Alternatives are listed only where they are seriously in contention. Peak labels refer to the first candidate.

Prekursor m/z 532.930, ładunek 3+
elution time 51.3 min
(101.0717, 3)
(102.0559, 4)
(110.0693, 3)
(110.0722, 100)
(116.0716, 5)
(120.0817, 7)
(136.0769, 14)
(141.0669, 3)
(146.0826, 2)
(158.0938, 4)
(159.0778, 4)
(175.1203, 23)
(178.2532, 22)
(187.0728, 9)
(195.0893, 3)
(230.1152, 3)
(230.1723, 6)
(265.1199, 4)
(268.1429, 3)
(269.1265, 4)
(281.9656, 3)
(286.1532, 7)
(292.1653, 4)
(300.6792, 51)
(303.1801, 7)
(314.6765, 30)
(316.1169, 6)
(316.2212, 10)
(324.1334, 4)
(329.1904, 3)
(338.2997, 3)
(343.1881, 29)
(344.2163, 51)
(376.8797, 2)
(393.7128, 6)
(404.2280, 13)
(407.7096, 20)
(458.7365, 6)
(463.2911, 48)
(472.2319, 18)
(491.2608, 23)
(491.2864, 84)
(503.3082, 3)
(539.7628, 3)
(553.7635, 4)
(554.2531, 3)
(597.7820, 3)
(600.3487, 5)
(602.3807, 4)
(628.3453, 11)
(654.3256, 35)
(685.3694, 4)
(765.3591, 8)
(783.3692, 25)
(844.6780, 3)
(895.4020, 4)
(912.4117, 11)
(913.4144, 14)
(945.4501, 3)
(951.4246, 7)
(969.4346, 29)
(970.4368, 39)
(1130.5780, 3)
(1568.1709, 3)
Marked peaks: 101.0717 [imm Q], 102.0559 [imm E], 110.0722 [imm H], 120.0817 [imm F], 136.0769 [imm Y], 158.0938 [y1-NH3], 159.0778 [internal GE-CO], 175.1203 [y1], 187.0728 [internal GE], 195.0893 [internal HG], 230.1152 [internal TQ], 230.1723 [tag ion], 286.1532 [y2-NH3], 303.1801 [y2], 314.6765 [b3²⁺], 316.1169 [internal GEE], 316.2212 [a1], 324.1334 [internal HGE], 343.1881 [b4²⁺], 344.2163 [b1], 404.2280 [y3], 407.7096 [b5²⁺], 463.2911 [a2], 472.2319 [b6²⁺], 491.2608 [y4], 491.2864 [b2], 553.7635 [b7²⁺], 600.3487 [a3], 628.3453 [b3], 654.3256 [y5], 685.3694 [b4], 765.3591 [y6-H2O], 783.3692 [y6], 912.4117 [y7], 951.4246 [y8-H2O], 969.4346 [y8]
Top hit: (+229.16)-NFHGEEYSTQR
Assignment confidence: 0.99
Competing matches: none in contention
Modified residues: a TMT 6/10/11-plex tag on the N-terminus
Theoretical neutral mass: 1595.7531 Da
Matched intensity: 76%
From protein: Beta-lactamase domain protein (Dhaf_1187, B8G130)
Protein positions: 21-31
Residues whose order the peaks leave open: none

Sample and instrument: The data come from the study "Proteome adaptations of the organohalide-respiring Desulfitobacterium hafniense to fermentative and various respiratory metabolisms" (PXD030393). Organism: Desulfitobacterium hafniense DCB-2. Proteins were cut into peptides with trypsin. Instrument: Orbitrap Fusion Lumos, HCD.